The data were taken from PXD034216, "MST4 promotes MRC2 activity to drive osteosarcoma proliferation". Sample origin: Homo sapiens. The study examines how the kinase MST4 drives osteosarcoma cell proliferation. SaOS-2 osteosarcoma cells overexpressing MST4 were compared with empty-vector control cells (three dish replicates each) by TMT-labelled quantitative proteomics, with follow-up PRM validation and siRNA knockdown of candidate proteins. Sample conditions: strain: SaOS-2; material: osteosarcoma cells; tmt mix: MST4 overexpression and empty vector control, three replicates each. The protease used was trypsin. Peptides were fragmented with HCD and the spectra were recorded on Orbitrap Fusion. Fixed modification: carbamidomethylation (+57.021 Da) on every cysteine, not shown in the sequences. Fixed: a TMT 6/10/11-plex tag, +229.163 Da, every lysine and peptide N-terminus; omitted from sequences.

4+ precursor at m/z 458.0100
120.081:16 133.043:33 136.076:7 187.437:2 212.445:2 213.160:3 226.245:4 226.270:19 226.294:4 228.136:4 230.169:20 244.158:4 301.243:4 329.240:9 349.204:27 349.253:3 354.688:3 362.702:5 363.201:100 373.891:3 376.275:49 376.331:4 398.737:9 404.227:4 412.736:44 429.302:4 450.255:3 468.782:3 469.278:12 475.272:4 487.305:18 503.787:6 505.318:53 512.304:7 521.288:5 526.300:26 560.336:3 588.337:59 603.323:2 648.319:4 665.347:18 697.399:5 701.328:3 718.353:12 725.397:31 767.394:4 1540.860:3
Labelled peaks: 133.04: immonium C(cam), 213.16: int. VL, 228.14: int. LN, 230.17: intact tag, 244.16: y2-H2O 2+, 354.69: b4-NH3 2+, 363.20: b4 2+, 376.28: y1, 412.74: b5 2+, 469.28: b6 2+, 487.31: y2-H2O, 505.32: y2, 526.30: b7 2+, 588.34: b3, 648.32: y3-NH3, 665.35: y3, 697.40: a4, 725.40: b4
First choice: MLNHVLNICEK, 0.99
Precursor mass error: +0.2 ppm | Share of listed intensity explained: 73% | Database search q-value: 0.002 | Protein: N-alpha-acetyltransferase 50 (NAA50, Q9GZZ1) | Protein positions: 92-102 | Measured neutral mass: 1828.011 Da